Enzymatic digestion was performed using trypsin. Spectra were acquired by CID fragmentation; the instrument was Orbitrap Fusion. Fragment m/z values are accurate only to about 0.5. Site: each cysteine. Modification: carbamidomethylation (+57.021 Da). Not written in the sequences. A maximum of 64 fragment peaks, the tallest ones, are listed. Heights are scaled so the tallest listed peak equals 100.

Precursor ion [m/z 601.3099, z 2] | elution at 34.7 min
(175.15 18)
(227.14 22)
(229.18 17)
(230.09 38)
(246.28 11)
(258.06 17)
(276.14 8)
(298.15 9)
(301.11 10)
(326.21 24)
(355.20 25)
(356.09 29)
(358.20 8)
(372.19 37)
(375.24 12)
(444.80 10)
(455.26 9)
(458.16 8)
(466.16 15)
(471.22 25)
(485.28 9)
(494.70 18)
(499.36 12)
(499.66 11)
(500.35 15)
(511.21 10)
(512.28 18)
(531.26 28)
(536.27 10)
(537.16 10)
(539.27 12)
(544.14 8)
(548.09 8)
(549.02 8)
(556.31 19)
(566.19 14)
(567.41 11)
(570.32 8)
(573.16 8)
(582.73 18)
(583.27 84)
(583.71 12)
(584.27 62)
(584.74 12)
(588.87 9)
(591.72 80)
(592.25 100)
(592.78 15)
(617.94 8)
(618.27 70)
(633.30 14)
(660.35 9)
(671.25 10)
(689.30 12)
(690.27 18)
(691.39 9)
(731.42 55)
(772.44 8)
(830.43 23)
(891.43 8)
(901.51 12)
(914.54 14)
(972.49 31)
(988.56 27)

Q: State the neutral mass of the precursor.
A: The expression (m/z − 1.00728) × 2 evaluates to 1200.605 Da.

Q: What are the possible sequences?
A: TQAAVLSPSDGR
Est. probability: 99%

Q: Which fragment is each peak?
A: y1 (175.15) | b2 (230.09) | b3 (301.11) | b4-17 (355.20) | b4 (372.19) | b5 (471.22) | y5 (531.26) | precursor-18(2+) (592.25) | y6 (618.27) | y7 (731.42) | y8 (830.43) | y9 (901.51) | y10 (972.49)

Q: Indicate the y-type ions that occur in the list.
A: y1, y5, y6, y7, y8, y9 and y10.

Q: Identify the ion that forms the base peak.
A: The ion at m/z 592.25 is precursor-18(2+), corresponding to the whole peptide after loss of water.

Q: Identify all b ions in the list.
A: b2, b3, b4 and b5.